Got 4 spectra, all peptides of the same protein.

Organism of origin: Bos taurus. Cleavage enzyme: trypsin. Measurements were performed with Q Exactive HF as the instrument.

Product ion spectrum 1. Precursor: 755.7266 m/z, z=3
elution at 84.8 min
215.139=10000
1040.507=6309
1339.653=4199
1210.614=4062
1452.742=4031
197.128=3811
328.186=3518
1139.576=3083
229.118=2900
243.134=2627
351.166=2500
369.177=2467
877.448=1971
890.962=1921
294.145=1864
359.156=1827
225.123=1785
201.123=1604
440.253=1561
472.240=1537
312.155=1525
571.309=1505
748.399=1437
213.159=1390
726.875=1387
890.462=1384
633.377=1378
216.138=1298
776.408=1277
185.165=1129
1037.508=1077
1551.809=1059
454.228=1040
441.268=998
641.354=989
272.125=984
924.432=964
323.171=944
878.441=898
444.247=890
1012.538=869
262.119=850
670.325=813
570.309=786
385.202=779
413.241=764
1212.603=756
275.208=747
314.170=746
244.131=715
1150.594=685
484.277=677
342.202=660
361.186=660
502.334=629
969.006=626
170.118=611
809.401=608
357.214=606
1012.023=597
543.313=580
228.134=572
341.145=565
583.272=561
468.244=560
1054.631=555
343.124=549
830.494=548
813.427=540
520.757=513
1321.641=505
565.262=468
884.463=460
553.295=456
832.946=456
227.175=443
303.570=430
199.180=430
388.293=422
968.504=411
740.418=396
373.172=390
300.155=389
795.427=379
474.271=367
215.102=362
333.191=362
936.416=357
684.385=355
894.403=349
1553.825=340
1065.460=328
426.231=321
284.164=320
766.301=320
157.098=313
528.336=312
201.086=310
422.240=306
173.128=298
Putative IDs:
1) ELSGVDLVIEAVYEDMNLKK (very strong)
Peaks accounted for: int. GV 157.10, int. LS-CO 173.13, int. LV-CO 185.17, int. EA 201.09, int. LS 201.12, int. LV 213.16, int. VD 215.10, a2+ 215.14, b2-H2O+ 225.12, int. NL 228.13, int. DL 229.12, b2+ 243.13, int. GVD 272.13, y2+ 275.21, int. EAV 300.16, b3-H2O+ 312.16, int. IEA 314.17, int. VDL 328.19, int. VIE 342.20, int. LSGV 357.21, int. SGVD 359.16, b4-H2O+ 369.18, y3+ 388.29, int. VIEA 413.24, int. DLVI 441.27, b5-H2O+ 468.24, y4+ 502.33, y8++ 520.76, b6-H2O+ 583.27, y5+ 633.38, y11++ 670.33, y12++ 726.88, y6+ 748.40, y13++ 776.41, b8-H2O+ 795.43, b8+ 813.43, y14++ 832.95, y7+ 877.45, y15++ 890.46, y15++ iso1 890.96, y17++ 968.50, y17++ iso1 969.01, y18++ 1012.02, y8+ 1040.51, y9+ 1139.58, y10+ 1210.61, y11-H2O+ 1321.64, y11+ 1339.65, y12+ 1452.74, y13+ 1551.81
Likely interfering peptide: GGFVLLDGETFEVK, 2+, precursor 755.89. Ions: b3+ 262.12, b4+ 361.19, b5+ 474.27, y7+ 809.40, y8+ 924.43, y9+ 1037.51, y10+ 1150.59

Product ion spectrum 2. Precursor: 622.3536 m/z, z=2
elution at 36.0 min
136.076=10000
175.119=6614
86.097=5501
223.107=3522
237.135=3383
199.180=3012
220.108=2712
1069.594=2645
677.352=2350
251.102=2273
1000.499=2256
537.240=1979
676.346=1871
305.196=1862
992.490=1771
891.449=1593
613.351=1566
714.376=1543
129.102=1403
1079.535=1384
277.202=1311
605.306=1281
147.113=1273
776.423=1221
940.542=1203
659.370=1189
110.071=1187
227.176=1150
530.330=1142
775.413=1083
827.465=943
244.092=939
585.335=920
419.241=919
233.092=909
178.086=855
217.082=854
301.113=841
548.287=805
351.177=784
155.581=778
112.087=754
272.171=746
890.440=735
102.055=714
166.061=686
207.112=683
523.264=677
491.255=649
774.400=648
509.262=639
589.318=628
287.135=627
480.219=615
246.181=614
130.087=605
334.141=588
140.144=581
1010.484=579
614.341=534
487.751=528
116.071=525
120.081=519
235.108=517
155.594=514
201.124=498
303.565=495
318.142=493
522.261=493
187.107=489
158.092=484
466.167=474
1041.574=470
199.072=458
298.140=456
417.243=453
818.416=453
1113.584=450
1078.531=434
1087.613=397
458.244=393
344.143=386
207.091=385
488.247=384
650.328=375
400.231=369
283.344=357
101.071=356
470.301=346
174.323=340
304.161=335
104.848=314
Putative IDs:
1) IISRDEILER (very strong)
Peaks accounted for: Imm-L/I 86.10, Imm-E 102.06, Imm-R-NH3 112.09, y1-NH3+ 158.09, y1+ 175.12, a2+ 199.18, b2+ 227.18, y2-NH3+ 287.14, y2+ 304.16, y3+ 417.24, b4+ 470.30, y8++ 509.26, y4+ 530.33, b5+ 585.34, p-H2O++ 613.35, y5+ 659.37, b6+ 714.38, y6+ 774.40, b7+ 827.47, b8+ 940.54, y8-NH3+ 1000.50, b9+ 1069.59, y9-NH3+ 1113.58
Likely interfering peptide: YSTDVSVDEVK, 2+, precursor 621.30. Ions: y1+ 147.11, y2+ 246.18, b2+ 251.10, y5+ 589.32, y6+ 676.35, y7+ 775.41, y8+ 890.44, y10+ 1078.53

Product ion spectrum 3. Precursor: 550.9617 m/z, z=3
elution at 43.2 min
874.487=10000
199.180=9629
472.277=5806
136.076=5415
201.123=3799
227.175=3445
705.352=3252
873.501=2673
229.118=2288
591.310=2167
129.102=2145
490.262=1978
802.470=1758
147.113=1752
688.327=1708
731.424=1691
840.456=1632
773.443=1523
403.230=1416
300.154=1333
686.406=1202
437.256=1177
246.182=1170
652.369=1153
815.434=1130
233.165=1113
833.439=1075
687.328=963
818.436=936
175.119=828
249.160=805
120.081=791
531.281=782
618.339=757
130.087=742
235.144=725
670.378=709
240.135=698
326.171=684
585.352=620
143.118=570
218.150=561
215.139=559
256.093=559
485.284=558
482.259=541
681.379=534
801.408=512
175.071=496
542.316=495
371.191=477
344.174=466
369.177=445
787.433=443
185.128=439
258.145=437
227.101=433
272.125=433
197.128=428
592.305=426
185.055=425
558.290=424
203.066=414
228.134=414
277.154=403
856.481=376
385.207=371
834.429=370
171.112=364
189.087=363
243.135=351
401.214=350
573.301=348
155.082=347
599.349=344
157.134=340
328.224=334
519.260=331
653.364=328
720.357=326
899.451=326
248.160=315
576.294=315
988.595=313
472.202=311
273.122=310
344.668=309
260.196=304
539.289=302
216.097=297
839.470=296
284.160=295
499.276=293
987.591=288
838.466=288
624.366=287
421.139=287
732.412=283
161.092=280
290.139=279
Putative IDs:
1) EKELGLYLNTSGQAK (very strong)
Peaks accounted for: y1-H2O+ 129.10, y1-NH3+ 130.09, Imm-Y 136.08, y1+ 147.11, y2-NH3+ 201.12, y2+ 218.15, b2-H2O+ 240.14, b2+ 258.15, int. SGQ 273.12, y7-H2O++ 344.17, y7-NH3++ 344.67, b3-H2O+ 369.18, y4+ 403.23, b4-H2O+ 482.26, y5+ 490.26, y6-H2O+ 573.30, y6+ 591.31, b6-H2O+ 652.37, b6+ 670.38, y7-NH3+ 688.33, y7+ 705.35, y8-NH3+ 801.41, b7-H2O+ 815.43, y8+ 818.44, b7+ 833.44
Likely interfering peptide: DLAALEDKVK, 2+, precursor 551.31. Ions: b2+ 229.12, y2+ 246.18, b3+ 300.15, b4+ 371.19, y6+ 731.42, y7+ 802.47, y8+ 873.50

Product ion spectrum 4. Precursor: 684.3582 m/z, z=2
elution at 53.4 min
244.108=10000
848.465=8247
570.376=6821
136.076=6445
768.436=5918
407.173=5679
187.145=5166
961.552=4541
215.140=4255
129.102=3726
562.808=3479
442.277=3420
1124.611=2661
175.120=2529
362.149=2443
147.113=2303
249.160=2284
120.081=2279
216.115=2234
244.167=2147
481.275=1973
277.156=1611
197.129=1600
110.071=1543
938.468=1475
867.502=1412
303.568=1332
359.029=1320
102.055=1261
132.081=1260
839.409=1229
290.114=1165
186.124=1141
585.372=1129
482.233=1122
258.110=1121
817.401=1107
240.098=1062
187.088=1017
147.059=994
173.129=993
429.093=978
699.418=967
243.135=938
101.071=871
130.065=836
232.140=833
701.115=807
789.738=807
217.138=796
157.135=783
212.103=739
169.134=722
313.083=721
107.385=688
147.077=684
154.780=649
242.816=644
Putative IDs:
1) GWYLYDKPLGR (very strong)
Peaks accounted for: Imm-Y 136.08, y1+ 175.12, a2+ 216.12, y2+ 232.14, b2+ 244.11, int. YL-CO 249.16, int. YL 277.16, b3+ 407.17, y4+ 442.28, y8++ 481.28, y9++ 562.81, y5+ 570.38, y7+ 848.47, y8+ 961.55, y9+ 1124.61

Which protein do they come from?
Peroxisomal bifunctional enzyme (EHHADH, A0AAA9SND8).

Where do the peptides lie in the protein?
EKELGLYLNTSGQAK (252-266), ELSGVDLVIEAVYEDMNLKK (371-390), GWYLYDKPLGR (578-588), IISRDEILER (613-622).

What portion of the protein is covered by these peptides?
In residues: 56 of 723, or 8%.